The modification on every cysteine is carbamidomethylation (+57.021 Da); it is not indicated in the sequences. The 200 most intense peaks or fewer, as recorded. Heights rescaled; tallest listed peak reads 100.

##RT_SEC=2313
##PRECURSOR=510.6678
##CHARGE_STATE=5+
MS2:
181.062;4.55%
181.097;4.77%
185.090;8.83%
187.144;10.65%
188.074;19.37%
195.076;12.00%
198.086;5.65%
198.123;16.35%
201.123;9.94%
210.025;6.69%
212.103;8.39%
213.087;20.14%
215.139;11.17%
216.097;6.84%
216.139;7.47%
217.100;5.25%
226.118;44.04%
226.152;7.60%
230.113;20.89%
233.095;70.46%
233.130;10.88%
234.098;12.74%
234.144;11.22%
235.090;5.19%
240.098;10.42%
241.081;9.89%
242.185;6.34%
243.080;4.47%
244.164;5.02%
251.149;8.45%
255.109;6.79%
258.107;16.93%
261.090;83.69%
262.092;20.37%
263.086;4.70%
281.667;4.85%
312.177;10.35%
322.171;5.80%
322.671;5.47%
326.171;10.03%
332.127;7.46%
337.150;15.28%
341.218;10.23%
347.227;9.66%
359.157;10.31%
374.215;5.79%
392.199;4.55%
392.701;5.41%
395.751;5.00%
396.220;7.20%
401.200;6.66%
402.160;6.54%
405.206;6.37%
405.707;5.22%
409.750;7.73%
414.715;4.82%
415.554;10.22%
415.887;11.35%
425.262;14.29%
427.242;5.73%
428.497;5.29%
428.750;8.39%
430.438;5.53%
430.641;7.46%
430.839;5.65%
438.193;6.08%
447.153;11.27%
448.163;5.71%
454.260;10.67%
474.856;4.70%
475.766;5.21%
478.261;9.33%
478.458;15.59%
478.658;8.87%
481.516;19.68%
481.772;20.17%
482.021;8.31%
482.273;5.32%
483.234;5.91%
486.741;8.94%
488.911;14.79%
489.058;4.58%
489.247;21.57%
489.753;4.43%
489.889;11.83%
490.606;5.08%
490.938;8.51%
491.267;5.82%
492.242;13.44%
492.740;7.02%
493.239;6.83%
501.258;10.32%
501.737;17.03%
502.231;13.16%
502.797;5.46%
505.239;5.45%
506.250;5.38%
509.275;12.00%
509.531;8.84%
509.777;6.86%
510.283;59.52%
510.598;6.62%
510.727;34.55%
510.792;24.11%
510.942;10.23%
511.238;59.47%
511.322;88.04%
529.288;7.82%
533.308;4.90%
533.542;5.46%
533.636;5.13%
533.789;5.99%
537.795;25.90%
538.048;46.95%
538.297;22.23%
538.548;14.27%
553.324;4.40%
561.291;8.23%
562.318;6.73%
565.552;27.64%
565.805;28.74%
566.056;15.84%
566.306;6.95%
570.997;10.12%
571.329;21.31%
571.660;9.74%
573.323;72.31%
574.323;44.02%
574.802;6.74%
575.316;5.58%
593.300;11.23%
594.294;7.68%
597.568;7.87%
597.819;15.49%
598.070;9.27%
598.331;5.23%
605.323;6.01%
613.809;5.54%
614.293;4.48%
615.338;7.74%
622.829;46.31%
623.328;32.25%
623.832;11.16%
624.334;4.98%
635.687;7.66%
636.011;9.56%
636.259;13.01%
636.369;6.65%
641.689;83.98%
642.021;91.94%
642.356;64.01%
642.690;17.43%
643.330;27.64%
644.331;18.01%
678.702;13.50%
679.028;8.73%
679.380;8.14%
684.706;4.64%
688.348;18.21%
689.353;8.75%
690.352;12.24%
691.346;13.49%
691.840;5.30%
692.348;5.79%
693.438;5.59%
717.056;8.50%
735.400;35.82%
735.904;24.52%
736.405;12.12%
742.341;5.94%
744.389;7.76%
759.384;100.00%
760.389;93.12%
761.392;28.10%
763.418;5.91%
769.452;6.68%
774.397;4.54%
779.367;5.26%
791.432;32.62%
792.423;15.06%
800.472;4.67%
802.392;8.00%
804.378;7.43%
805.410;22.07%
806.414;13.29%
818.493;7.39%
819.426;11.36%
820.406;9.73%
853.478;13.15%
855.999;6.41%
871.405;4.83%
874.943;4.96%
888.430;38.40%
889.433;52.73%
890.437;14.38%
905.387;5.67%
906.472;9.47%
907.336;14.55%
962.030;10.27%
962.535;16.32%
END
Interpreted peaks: 312.177 y_2 +HR; 425.262 y_3 +L; 562.318 y_4 +H; 281.667 y_4^2; 819.426 y_6 +EQ; 489.247 y_8^2 +GT; 622.829 y_11^2 +PGL; 415.554 y_11^3; 735.400 y_13^2 +PK; 490.606 y_13^3; 855.999 y_15^2 +LK; 570.997 y_15^3; 962.030 y_17^2 +PD; 641.689 y_17^3; 402.160 b_4; 802.392 y_6-NH3; 255.109 b_3-H2O; 415.887 y_11^3 isotope; 490.938 y_13^3 isotope; 623.328 y_11^2 isotope; 623.832 y_11^2 2nd isotope; 624.334 y_11^2 3rd isotope; 642.021 y_17^3 isotope; 642.356 y_17^3 2nd isotope; 642.690 y_17^3 3rd isotope; 735.904 y_13^2 isotope; 736.405 y_13^2 2nd isotope; 962.535 y_17^2 isotope
Interpretation: GSQEPQPDLKPKPGLGTEQHLHR
ID confidence: 0.90
Chemical formula: C110H177N35O35 | Intensity explained: 19% | Backbone bonds with an ion: 10 of 22 | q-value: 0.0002 | Neutral mass: 2548.303 Da
Likely also present: MEADPELSK/2 at m/z 510.24, with 234.144 y_2; 261.090 b_2; 332.127 b_3; 347.227 y_3; 447.153 b_4; 573.323 y_5; 688.348 y_6; 759.384 y_7; 888.430 y_8

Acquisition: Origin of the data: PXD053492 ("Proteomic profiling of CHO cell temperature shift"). The material is from Cricetulus griseus. Sample details: strain: CHO-K1 (monoclonal antibody producing); material: cells; medium: SFM-II; treatment: temperature shift to 31 °C. Enzymatic digestion was performed using trypsin. The peptide ions were fragmented by HCD; the mass spectrometer was Orbitrap Eclipse.